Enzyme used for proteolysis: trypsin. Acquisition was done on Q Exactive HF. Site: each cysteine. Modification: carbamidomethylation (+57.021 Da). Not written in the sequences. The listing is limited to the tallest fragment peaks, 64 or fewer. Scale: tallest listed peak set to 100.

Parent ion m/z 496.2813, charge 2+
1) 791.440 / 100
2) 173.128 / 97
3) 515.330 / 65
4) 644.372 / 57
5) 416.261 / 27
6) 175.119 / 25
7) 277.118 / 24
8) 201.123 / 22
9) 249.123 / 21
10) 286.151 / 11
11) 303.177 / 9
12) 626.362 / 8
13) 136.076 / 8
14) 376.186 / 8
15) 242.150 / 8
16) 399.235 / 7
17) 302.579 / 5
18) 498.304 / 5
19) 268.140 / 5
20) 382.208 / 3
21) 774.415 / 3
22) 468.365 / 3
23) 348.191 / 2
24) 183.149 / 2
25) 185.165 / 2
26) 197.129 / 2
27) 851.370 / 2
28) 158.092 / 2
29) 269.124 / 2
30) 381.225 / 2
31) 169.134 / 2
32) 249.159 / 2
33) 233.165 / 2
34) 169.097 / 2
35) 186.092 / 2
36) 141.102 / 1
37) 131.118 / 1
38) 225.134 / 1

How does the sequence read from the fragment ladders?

Given a precursor m/z of 496.2813 and a charge of 2+, the neutral mass equals 990.548 Da.

From a start of water plus a proton (19.018), the y ions read from the C-terminal end:
y1 175.119: +156.101 = R
y2 303.177: +128.058 = Q
y3 416.261: +113.084 = L/I
y4 515.330: +99.069 = V
y5 644.372: +129.042 = E
y6 791.440: +147.068 = F
The whole peptide (MH+) lies 200.12 above the last y ion, matching possibly L/I + S, or T + V

Series: b; read from: N-terminus; start: a proton (1.007):
b2 201.123: +200.116 = possibly L/I + S, or T + V
b3 348.191: +147.068 = F

Partial sequence: (200.116 Da)FEVLQR. L = Leu or Ile.

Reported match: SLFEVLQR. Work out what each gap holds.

Gap 200.116 -> SL (200.116)
Total: 990.550 Da calculated, 990.548 Da from the precursor.

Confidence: secure
What each peak is:
158.092  y1-NH3
173.128  a2
175.119  y1
201.123  b2
242.150  int. LQ
249.123  int. FE-CO
277.118  int. FE
286.151  y2-NH3
303.177  y2
348.191  b3
376.186  int. FEV
399.235  y3-NH3
416.261  y3
498.304  y4-NH3
515.330  y4
626.362  y5-H2O
644.372  y5
774.415  y6-NH3
791.440  y6